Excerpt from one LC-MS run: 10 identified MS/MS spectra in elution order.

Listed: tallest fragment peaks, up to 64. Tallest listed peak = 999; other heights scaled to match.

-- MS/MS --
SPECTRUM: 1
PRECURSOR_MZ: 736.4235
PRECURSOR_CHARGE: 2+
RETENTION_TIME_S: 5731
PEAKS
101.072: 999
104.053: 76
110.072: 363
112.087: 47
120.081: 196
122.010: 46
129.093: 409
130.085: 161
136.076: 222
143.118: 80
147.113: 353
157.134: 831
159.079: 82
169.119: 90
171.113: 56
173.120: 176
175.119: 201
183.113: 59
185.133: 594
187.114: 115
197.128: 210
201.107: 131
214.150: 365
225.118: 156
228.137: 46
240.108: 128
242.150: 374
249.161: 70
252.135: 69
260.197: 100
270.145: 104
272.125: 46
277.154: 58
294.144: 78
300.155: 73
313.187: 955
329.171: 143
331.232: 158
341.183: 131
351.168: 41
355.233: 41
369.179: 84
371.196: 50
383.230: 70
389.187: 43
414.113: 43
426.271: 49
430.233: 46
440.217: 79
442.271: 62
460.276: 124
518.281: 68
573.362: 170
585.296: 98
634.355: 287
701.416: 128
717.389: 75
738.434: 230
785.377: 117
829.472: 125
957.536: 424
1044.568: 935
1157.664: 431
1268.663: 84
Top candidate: AIQLSGAQQLEALK picked at isotope +2
Confidence in the match: 0.99
Mods: none; Share of listed intensity explained: 54%; Cleavages seen: 10 of 13; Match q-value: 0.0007; Measured neutral mass: 1470.832 Da (M+2 peak)
Fragment matches: 101.072 immonium Q, 130.085 y1-NH3, 147.113 y1, 157.134 a2, 242.150 internal-IQ, 260.197 y2, 313.187 b3, 331.232 y3, 355.233 internal-IQL, 426.271 b4, 442.271 y4-H2O, 460.276 y4, 573.362 y5, 634.355 y12-H2O^2, 701.416 y6, 829.472 y7, 957.536 y9, 1044.568 y10, 1157.664 y11

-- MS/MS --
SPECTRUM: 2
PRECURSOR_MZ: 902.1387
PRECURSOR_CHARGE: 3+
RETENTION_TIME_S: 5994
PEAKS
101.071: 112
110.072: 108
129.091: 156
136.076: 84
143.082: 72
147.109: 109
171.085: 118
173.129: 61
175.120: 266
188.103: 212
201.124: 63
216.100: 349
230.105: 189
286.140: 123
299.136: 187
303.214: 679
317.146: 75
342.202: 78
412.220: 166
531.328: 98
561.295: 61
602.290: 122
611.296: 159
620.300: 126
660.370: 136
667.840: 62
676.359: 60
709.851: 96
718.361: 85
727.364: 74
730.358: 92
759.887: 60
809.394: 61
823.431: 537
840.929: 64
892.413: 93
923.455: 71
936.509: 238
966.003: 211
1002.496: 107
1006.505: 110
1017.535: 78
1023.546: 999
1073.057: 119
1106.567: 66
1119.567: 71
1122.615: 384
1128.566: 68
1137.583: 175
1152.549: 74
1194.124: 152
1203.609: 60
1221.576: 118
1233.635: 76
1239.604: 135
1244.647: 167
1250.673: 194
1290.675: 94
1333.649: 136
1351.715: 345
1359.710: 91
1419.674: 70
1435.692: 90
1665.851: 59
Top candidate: NTTLETLHQNSITQVSIYEIDKR picked at isotope +1
Confidence in the match: 0.99
Mods: none; Share of listed intensity explained: 77%; Cleavages seen: 18 of 22; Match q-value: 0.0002; Measured neutral mass: 2703.394 Da (M+1 peak)
Fragment matches: 101.071 immonium Q, 110.072 immonium H, 136.076 immonium Y, 173.129 internal-SI-CO, 175.120 y1, 188.103 a2, 201.124 internal-SI, 216.100 b2, 299.136 b3-H2O, 303.214 y2, 317.146 b3, 412.220 y6^2, 531.328 y4, 611.296 b11-H2O^2, 620.300 b11^2, 660.370 y5, 667.840 b12-H2O^2, 676.359 y11^2, 718.361 b13-H2O^2, 727.364 b13^2, 823.431 y6, 840.929 b15^2, 936.509 y7, 966.003 y16^2, 1006.505 y8-NH3, 1023.546 y8, 1073.057 y18^2, 1122.615 y9, 1128.566 y19-H2O^2, 1137.583 y19^2, 1152.549 b10, 1194.124 y20^2, 1221.576 b11-H2O, 1233.635 y10-NH3, 1239.604 b11, 1244.647 y21^2, 1250.673 y10, 1351.715 y11, 1435.692 b13-H2O, 1665.851 y14

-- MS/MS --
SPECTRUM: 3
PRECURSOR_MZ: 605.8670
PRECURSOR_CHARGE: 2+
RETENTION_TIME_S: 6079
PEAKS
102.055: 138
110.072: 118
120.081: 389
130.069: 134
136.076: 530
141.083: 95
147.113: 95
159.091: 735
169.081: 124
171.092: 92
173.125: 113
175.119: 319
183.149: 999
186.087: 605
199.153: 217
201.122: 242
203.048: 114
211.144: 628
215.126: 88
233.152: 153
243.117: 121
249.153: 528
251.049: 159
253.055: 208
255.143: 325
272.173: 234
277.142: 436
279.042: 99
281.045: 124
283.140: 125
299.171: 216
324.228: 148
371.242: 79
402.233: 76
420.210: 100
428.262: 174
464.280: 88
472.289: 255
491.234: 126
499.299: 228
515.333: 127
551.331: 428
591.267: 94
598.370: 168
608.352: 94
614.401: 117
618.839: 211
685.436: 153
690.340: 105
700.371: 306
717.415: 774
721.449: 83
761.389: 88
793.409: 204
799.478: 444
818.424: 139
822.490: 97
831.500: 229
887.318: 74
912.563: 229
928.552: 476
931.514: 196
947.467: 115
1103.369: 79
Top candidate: ANLLNAVIVQR
Confidence in the match: 0.90
Mods: none; Share of listed intensity explained: 15%; Cleavages seen: 7 of 10; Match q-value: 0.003; Measured neutral mass: 1209.719 Da
Fragment matches: 175.119 y1, 186.087 b2, 299.171 b3, 515.333 y4, 614.401 y5, 685.436 y6, 799.478 y7, 912.563 y8

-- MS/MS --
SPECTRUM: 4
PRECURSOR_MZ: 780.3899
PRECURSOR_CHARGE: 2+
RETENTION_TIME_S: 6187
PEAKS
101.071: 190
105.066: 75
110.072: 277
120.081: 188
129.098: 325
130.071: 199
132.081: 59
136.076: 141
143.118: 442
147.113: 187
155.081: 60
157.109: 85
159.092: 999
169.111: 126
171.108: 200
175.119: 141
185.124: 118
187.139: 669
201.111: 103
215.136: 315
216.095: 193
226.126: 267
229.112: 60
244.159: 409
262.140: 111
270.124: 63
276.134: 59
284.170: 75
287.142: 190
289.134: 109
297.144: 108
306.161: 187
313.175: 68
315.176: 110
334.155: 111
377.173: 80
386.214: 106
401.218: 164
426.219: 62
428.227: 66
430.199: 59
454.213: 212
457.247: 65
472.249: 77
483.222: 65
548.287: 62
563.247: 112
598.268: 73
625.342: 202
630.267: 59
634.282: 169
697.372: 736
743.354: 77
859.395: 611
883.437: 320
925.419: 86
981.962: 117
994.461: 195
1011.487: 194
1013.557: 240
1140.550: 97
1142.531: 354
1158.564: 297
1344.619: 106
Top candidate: TIWFQGEPGPMAPK picked at isotope +1
Confidence in the match: 0.85
Mods: none; Share of listed intensity explained: 35%; Cleavages seen: 6 of 13; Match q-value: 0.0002; Measured neutral mass: 1558.765 Da (M+1 peak)
Fragment matches: 101.071 immonium Q, 120.081 immonium F, 147.113 y1, 159.092 immonium W, 215.136 b2, 401.218 b3, 454.213 internal-PGPMA, 548.287 b4, 697.372 y7, 883.437 y9, 994.461 y10-NH3, 1011.487 y10, 1140.550 y11-H2O, 1158.564 y11, 1344.619 y12

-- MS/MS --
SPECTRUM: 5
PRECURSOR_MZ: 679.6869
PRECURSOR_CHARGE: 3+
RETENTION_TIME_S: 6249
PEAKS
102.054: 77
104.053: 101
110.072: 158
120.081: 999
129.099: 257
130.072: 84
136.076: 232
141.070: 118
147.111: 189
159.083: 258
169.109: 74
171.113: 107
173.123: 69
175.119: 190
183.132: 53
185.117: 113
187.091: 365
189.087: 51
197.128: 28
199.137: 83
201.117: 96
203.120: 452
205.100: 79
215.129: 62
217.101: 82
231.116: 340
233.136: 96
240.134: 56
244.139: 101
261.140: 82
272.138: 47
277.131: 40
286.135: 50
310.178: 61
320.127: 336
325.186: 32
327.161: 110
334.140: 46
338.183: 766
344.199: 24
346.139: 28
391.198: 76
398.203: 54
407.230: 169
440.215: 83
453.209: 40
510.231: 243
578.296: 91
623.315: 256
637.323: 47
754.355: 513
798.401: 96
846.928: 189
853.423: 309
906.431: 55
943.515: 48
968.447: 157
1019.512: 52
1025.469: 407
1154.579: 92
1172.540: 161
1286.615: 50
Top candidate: MVIPGGIDVHTHLQMPYK picked at isotope +1
Confidence in the match: 0.90
Mods: none; Share of listed intensity explained: 31%; Cleavages seen: 7 of 17; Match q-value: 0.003; Measured neutral mass: 2036.039 Da (M+1 peak)
Fragment matches: 104.053 immonium M, 110.072 immonium H, 136.076 immonium Y, 147.111 y1, 203.120 a2, 231.116 b2, 310.178 y2, 325.186 internal-IPGG, 338.183 internal-VHT, 344.199 b3, 407.230 y3, 440.215 internal-PGGID, 453.209 internal-DVHT, 798.401 y14^2, 846.928 y15^2, 1154.579 y9

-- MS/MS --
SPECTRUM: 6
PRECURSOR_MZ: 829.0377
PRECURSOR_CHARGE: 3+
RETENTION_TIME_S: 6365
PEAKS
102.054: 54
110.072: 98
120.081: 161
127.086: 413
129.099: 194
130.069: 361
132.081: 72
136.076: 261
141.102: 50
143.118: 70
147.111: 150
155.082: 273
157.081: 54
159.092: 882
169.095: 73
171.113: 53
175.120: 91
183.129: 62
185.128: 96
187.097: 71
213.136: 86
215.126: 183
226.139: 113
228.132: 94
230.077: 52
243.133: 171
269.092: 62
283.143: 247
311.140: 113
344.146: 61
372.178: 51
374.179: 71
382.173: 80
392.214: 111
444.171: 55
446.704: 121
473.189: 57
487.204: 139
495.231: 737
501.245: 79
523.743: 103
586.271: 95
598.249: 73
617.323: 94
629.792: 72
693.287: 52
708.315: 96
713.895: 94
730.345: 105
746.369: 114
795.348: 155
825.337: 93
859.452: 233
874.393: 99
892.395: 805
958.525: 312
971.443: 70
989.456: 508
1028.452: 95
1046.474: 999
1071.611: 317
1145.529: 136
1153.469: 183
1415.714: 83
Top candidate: YFENGVDVNDWVGPPSNSDGSTK picked at isotope +1
Confidence in the match: 0.99
Mods: none; Share of listed intensity explained: 63%; Cleavages seen: 11 of 22; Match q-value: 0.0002; Measured neutral mass: 2484.091 Da (M+1 peak)
Fragment matches: 102.054 immonium E, 120.081 immonium F, 127.086 internal-GP-CO, 136.076 immonium Y, 147.111 y1, 155.082 internal-GP, 159.092 y3-H2O^2, 230.077 internal-ND, 283.143 a2, 311.140 b2, 392.214 y4, 444.171 internal-DVND, 446.704 y9^2, 495.231 y10^2, 523.743 y11^2, 598.249 internal-PPSNSD, 693.287 b6-NH3, 708.315 y7, 795.348 y8, 825.337 b7, 874.393 y9-H2O, 892.395 y9, 971.443 y10-H2O, 989.456 y10, 1028.452 y11-H2O, 1046.474 y11, 1145.529 y12, 1153.469 b10

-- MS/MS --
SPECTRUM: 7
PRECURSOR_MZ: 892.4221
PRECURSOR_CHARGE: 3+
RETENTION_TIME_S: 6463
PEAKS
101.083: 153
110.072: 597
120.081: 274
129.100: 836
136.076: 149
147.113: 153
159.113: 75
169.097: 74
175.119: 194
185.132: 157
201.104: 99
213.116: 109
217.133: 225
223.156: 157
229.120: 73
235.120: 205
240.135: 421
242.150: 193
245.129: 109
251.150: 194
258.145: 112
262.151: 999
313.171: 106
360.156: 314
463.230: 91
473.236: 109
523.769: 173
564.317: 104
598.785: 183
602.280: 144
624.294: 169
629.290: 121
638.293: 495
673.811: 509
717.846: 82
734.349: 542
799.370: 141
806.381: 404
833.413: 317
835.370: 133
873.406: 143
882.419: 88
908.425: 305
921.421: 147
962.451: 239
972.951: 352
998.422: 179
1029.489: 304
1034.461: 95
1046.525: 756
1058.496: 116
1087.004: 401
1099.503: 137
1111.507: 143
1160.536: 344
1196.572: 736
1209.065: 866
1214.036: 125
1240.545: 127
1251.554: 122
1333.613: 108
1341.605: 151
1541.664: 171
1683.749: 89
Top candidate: KEPFDLEAFYTHPHEVPYPDSR picked at isotope +1
Confidence in the match: 0.99
Mods: none; Share of listed intensity explained: 59%; Cleavages seen: 16 of 21; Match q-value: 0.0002; Measured neutral mass: 2674.244 Da (M+1 peak)
Fragment matches: 110.072 immonium H, 120.081 immonium F, 136.076 immonium Y, 169.097 b3-H2O^2, 175.119 y1, 229.120 internal-DL, 235.120 internal-HP, 240.135 b2-H2O, 245.129 y2-NH3, 258.145 b2, 262.151 y2, 360.156 y3-NH3, 463.230 internal-PHEV, 473.236 internal-PFDL, 598.785 y10^2, 602.280 internal-PFDLE, 717.846 y12^2, 734.349 y6, 799.370 y13^2, 806.381 y20^3, 833.413 y7, 908.425 y15^2, 921.421 b15^2, 962.451 y8, 972.951 y16^2, 1029.489 y17^2, 1087.004 y18^2, 1099.503 y9, 1160.536 y19^2, 1196.572 y10, 1209.065 y20^2, 1333.613 y11

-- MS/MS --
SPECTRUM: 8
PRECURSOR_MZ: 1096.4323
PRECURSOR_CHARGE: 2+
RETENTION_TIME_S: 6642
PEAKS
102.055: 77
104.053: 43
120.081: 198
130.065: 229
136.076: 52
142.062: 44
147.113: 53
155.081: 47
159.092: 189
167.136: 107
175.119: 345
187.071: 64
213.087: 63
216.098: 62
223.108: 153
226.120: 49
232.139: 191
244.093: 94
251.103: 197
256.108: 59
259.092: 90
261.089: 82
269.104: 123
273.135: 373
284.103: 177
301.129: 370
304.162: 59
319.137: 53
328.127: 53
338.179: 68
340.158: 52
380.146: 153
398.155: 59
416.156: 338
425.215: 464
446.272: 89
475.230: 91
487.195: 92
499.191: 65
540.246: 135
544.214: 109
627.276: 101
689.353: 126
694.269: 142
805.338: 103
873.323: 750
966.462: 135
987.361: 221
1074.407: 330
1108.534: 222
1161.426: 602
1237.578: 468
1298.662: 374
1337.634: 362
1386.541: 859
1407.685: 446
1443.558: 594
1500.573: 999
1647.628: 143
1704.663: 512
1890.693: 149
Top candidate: NWDAGFGGPGASSNPC[Methylthio]SDSYR picked at isotope +1
Confidence in the match: 0.99
Mods: methylthio (MMTS) blocking on C16; Share of listed intensity explained: 68%; Cleavages seen: 16 of 20; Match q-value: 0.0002; Measured neutral mass: 2190.850 Da (M+1 peak)
Fragment matches: 120.081 immonium F, 136.076 immonium Y, 155.081 internal-GP, 159.092 immonium W, 175.119 y1, 187.071 internal-DA, 216.098 internal-GAS, 223.108 internal-SY-CO, 226.120 internal-PGA, 244.093 internal-DAG, 251.103 internal-SY, 273.135 a2, 284.103 b2-NH3, 301.129 b2, 319.137 internal-GFGG, 338.179 y2, 416.156 b3, 425.215 y3, 487.195 b4, 540.246 y4, 544.214 b5, 627.276 y5, 805.338 b8, 873.323 y7, 987.361 y8, 1074.407 y9, 1161.426 y10, 1386.541 y13, 1443.558 y14, 1500.573 y15, 1647.628 y16, 1704.663 y17

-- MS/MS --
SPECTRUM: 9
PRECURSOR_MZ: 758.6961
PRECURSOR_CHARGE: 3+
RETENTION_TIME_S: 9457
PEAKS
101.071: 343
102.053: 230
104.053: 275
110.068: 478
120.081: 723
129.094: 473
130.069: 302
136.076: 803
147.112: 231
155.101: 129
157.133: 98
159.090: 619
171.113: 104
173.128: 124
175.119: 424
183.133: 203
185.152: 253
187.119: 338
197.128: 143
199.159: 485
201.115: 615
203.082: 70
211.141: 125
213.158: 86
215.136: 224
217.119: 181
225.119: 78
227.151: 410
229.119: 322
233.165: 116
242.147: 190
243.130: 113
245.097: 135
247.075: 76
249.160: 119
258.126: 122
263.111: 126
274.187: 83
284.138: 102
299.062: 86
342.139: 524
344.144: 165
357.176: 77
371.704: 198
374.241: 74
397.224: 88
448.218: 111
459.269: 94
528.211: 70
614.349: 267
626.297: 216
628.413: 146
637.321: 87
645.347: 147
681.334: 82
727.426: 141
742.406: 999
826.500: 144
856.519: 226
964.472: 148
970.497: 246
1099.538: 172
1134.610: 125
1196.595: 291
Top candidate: ESC[Methylthio]KPIWWPEDIPWANVR picked at isotope +2
Confidence in the match: 0.90
Mods: methylthio (MMTS) blocking on C3; Share of listed intensity explained: 26%; Cleavages seen: 8 of 17; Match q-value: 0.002; Measured neutral mass: 2273.066 Da (M+2 peak)
Fragment matches: 102.053 a1, 159.090 immonium W, 175.119 y1, 274.187 y2, 344.144 b6-NH3^2, 371.704 y6^2, 397.224 internal-PIW, 459.269 y4, 528.211 internal-WPED, 645.347 y5, 742.406 y6, 970.497 y8, 1099.538 y9, 1196.595 y10

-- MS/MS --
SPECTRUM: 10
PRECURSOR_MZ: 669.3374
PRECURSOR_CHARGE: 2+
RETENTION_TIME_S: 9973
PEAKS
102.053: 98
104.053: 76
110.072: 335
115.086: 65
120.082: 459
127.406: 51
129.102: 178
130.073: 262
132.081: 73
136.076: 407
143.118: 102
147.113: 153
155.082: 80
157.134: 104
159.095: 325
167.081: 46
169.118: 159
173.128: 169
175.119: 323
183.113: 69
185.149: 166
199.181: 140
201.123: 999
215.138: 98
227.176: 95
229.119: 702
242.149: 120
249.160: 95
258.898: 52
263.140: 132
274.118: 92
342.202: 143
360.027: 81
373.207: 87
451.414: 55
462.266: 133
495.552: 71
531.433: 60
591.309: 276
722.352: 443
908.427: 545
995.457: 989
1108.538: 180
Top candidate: DLLSWMESTVR picked at isotope +1
Confidence in the match: 0.90
Mods: none; Share of listed intensity explained: 56%; Cleavages seen: 7 of 10; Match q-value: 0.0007; Measured neutral mass: 1336.660 Da (M+1 peak)
Fragment matches: 102.053 immonium E, 104.053 immonium M, 175.119 y1, 199.181 internal-LL-CO, 201.123 a2, 227.176 internal-LL, 229.119 b2, 274.118 internal-SW, 342.202 b3, 462.266 y4, 591.309 y5, 722.352 y6, 908.427 y7, 995.457 y8, 1108.538 y9

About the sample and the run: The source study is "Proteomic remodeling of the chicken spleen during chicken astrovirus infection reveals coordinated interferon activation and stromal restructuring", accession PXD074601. In terms of species, the sample is from Gallus gallus. Spleen homogenized in SDS buffer, FASP digestion with trypsin/LysC after TCEP reduction and MMTS alkylation; nanoAcquity UPLC RP-18 160 min gradient, Q Exactive, data-dependent top-12 MS/MS, label-free quantification. Sample conditions: strain: specific-pathogen-free White Leghorn; material: spleen; time: 4 days post-infection. The peptides come from proteins digested with trypsin. Instrument of acquisition: Q Exactive.